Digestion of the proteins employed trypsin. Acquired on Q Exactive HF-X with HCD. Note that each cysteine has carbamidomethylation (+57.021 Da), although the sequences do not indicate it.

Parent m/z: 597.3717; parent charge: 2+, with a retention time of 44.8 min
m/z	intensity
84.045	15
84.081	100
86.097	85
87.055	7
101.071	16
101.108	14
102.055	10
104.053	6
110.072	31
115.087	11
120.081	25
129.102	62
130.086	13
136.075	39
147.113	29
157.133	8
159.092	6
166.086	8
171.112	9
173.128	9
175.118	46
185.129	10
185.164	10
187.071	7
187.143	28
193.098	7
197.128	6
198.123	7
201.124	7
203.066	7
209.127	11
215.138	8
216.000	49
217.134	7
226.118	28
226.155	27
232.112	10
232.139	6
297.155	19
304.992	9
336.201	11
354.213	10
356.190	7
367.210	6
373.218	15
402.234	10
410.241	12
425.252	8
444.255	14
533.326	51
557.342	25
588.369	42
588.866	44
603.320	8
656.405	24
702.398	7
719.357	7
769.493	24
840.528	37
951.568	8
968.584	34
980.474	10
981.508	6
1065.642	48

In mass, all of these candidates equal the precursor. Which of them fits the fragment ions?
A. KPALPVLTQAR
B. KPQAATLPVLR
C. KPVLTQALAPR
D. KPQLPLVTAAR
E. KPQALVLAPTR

E, namely KPQALVLAPTR. b and y ion matches: 5 for A, 9 for B, 5 for C, 7 for D and 13 for E.

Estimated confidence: very strong
Peak labels:
84.081: immonium K-NH3
86.097: immonium L/I
533.326: y10^2
1065.642: y10
175.118: y1
588.866: precursor-H2O^2 13C
588.369: precursor-H2O^2
840.528: y8
968.584: y9
226.118: internal PQ
226.155: b2
557.342: y5
769.493: y7
656.405: y6
297.155: internal PQA
101.071: immonium Q
84.045: immonium Q-NH3
373.218: y3
444.255: y4
101.108: a1
410.241: internal PQAL
209.127: b2-NH3
336.201: b3-H2O
185.129: internal AL
354.213: b3
951.568: y9-NH3
157.133: internal AL-CO
425.252: b4
356.190: y3-NH3
198.123: internal PQ-CO